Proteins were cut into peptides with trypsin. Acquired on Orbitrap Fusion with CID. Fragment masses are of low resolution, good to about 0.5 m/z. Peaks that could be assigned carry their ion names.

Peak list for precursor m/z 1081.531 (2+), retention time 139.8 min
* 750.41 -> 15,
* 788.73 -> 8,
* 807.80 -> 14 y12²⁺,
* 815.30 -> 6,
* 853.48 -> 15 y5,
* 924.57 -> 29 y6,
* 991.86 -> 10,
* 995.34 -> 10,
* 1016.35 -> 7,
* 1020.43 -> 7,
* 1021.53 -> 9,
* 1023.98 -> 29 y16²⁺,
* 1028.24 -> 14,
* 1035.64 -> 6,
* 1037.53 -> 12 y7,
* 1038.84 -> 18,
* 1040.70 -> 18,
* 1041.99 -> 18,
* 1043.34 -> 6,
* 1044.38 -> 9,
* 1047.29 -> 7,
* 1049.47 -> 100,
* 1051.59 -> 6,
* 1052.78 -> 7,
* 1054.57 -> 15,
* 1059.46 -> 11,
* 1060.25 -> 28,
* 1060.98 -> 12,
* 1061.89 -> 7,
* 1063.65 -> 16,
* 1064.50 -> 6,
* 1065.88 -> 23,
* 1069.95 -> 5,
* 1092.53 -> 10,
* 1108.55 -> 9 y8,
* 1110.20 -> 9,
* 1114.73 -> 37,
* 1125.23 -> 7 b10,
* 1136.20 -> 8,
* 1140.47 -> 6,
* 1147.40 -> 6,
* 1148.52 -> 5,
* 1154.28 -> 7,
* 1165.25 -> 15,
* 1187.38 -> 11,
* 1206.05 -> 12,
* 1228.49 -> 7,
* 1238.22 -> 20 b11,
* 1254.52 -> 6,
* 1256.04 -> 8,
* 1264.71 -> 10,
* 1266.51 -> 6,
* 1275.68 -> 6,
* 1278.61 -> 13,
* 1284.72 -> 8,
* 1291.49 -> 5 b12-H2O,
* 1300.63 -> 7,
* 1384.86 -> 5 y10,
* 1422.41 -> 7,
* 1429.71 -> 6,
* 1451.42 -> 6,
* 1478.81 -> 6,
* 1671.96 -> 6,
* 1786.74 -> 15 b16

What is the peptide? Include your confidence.
DGM(ox)LDDDEFALANHLIK(tmt)
Match probability: 99%
Close rivals: none found